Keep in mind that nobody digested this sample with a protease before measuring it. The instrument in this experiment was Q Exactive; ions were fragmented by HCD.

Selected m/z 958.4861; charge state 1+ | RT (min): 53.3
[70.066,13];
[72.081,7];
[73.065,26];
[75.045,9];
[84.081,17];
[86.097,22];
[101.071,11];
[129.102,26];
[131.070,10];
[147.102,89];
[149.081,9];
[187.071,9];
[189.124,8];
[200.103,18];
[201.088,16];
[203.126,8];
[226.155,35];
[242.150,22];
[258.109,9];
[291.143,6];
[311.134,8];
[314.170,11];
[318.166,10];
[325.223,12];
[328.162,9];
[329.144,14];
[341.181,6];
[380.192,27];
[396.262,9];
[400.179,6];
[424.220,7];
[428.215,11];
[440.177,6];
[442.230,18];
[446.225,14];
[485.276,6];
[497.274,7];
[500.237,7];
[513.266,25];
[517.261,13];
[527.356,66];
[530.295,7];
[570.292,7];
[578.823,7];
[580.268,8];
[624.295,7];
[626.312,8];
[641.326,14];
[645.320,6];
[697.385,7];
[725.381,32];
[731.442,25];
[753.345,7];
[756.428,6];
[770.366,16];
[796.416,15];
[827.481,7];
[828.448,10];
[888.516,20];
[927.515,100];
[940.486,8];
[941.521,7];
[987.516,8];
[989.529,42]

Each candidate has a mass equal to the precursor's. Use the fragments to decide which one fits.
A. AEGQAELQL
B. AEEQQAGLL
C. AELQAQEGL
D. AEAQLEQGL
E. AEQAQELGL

C fits best.

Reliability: very strong
Peak identities: imm(L/I) at 86.097 | imm(Q) at 101.071 | y2 at 189.124 | b2 at 201.088 | internal-AQE-H2O at 311.134 | b3 at 314.170 | y3 at 318.166 | internal-QAQ at 328.162 | internal-AQE at 329.144 | b4-H2O at 424.220 | y4-H2O at 428.215 | b4 at 442.230 | y4 at 446.225 | y5-NH3 at 500.237 | b5 at 513.266 | y5 at 517.261 | b6-NH3 at 624.295 | b6 at 641.326 | y6 at 645.320 | b7-NH3 at 753.345 | b7 at 770.366